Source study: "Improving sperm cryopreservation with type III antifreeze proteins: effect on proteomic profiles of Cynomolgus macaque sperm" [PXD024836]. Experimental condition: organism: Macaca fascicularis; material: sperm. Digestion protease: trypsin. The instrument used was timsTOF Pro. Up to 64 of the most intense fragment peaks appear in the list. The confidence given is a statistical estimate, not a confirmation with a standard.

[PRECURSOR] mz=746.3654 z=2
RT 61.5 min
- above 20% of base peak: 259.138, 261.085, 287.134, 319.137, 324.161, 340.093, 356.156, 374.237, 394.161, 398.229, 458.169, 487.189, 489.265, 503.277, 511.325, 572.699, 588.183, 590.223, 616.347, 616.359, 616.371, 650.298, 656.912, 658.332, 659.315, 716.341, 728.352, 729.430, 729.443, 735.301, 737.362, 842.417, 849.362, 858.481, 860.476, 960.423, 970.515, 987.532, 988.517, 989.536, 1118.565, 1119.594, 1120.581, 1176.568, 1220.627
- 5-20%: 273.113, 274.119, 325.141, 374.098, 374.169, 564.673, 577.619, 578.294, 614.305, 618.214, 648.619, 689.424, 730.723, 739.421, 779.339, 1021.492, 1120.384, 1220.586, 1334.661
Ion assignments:
1118.565,y9
487.189,b5-18
503.277,y4
987.532,y8
729.443,y6
858.481,y7
356.156,b4-18
374.237,y3
737.362,prec-18^2
287.134,int. ANT
658.332,y11-18^2
616.371,y5
970.515,y8-17
374.169,b4
273.113,b3
Potential peptides: {"SANTMEEIIENLK": 0.99}
Chemical formula: C62H106N16O24S
Monoisotopic mass: 1490.7287 Da
Matched intensity: 34%
Backbone bonds with an ion: 8 of 12
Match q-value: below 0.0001
Order not shown by the fragments: S1-N3, N11-K13